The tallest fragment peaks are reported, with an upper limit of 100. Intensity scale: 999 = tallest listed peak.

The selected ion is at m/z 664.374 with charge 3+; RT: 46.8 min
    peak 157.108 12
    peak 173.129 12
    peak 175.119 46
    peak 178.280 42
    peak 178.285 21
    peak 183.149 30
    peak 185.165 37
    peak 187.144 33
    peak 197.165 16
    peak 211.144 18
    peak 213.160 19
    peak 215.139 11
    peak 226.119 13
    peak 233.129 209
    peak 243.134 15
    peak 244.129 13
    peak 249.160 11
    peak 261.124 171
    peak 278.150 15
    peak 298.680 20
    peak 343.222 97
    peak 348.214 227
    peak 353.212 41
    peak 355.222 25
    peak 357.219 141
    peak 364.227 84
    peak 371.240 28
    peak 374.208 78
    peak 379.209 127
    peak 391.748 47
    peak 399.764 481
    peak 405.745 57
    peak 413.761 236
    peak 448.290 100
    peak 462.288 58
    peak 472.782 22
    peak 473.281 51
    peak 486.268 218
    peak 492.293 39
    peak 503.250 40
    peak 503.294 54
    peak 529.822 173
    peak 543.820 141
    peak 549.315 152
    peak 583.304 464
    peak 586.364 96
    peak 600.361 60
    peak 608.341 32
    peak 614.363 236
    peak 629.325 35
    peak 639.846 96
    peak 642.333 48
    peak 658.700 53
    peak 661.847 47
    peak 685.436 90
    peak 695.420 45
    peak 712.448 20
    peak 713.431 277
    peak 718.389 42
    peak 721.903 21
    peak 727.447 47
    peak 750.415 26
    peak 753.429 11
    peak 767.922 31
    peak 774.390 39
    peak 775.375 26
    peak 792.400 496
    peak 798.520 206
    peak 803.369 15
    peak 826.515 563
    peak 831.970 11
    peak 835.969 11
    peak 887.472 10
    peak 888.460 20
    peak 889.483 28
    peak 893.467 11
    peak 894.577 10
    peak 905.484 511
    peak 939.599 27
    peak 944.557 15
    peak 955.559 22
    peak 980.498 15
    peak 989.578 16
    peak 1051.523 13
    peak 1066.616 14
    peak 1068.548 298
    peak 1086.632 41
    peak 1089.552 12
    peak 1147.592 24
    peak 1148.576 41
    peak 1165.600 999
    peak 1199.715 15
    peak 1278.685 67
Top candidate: RTLDKVLPYLENGIGFR (confident)
PTMs: none | Elemental formula: C91H147N25O25 | Neutral mass: 1990.100 Da | Order not fixed by the main ion series: R1-L3, E11-N12, G15-F16
Assignments:
- y1, 175.119
- y3, 379.209
- y4, 492.293
- y5, 549.315
- y7, 792.400
- y8, 905.484
- y9, 1068.548
- y10, 1165.600
- y10 2+, 583.304
- y11, 1278.685
- y11 2+, 639.846
- y13 2+, 753.429
- b3, 371.240
- b4, 486.268
- b5, 614.363
- b6, 713.431
- b6 2+, 357.219
- b7, 826.515
- b7 2+, 413.761
- b8 2+, 462.288
- b9, 1086.632
- b9 2+, 543.820
- b10, 1199.715
- b10 2+, 600.361
- b12 2+, 721.903
- b13 2+, 750.415
- y1-H2O, 157.108
- y7-H2O, 774.390
- y7-NH3, 775.375
- y8-H2O, 887.472
- y8-NH3, 888.460
- y9-NH3, 1051.523
- y10-H2O, 1147.592
- y10-NH3, 1148.576
- b5-H2O 2+, 298.680
- b6-H2O, 695.420
- b6-H2O 2+, 348.214
- a5, 586.364
- a6, 685.436
- a7, 798.520
- parent-NH3 3+, 658.700
- internal LP-CO, 183.149
- internal VL-CO, 185.165
- internal TL-CO, 187.144
- internal LP, 211.144
- internal VL, 213.160
- internal TL, 215.139
- internal PY-CO, 233.129
- internal LE, 243.134
- internal DK, 244.129
- internal PY, 261.124
- internal LPY, 374.208
- internal PYLE, 503.250

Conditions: Crosslinking mass spectrometry was used to probe how binding of the delta subunit and HelD reshapes Bacillus subtilis RNA polymerase. RNAP purified from a helD/rpoE deletion strain was assembled alone, with delta, with HelD, or with both. Each complex was crosslinked with sulfo-SDA and analysed unfractionated and as size-exclusion fractions enriched for crosslinked peptides. Conditions of this sample: organism: Bacillus subtilis; material: purified RNA polymerase complex; genotype: RNAP from helD and rpoE (delta) deletion strain; treatment: none (RNAP alone); extract: SEC-enriched crosslinked peptides; fraction: SEC fraction 8. The sample was digested using trypsin. These spectra were measured on Orbitrap Fusion Lumos.